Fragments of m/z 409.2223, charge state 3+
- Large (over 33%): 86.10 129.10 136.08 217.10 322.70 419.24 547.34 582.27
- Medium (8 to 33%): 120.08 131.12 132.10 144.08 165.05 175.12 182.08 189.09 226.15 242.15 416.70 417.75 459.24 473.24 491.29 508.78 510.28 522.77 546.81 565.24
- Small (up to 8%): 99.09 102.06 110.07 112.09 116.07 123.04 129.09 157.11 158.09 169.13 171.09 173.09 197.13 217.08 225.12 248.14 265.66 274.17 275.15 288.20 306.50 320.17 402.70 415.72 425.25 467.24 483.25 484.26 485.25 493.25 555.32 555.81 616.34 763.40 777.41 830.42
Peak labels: {"y1 +R": 175.12, "y2 +L": 288.20, "y3 +M": 419.24, "y4 +K": 547.34, "y4++": 274.17, "y5++ +P": 322.70, "b2 +RY": 320.17, "b3 +F": 467.24, "b4 +D": 582.27, "y1-H2O": 157.11, "y1-NH3": 158.09, "y4-NH3++": 265.66, "b4-NH3": 565.24, "int(PK)": 226.15, "imm(L/I)": 86.10, "imm(R-NH3)": 112.09, "imm(F)": 120.08, "imm(Y)": 136.08}
Likeliest peptide: RYFDPKMLR - 99%
Modified residues: none
Chemical formula: C56H88N16O13S
Monoisotopic mass: 1224.6437 Da
Mass error: +1.1 ppm
Explained intensity: 49%
From protein: Sec1 family domain-containing protein 1 (SCFD1, Q8WVM8)
Species: Homo sapiens

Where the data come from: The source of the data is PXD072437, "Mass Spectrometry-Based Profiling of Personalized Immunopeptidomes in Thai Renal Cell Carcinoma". Organism of origin: Homo sapiens. Sample conditions: material: kidney tumour tissue; clinical group: renal cell carcinoma; extract: HLA class I immunopeptides (W6/32 immunoprecipitation); fraction: 2. Protease treatment was omitted before the peptides were measured. Instrument used: Q Exactive HF.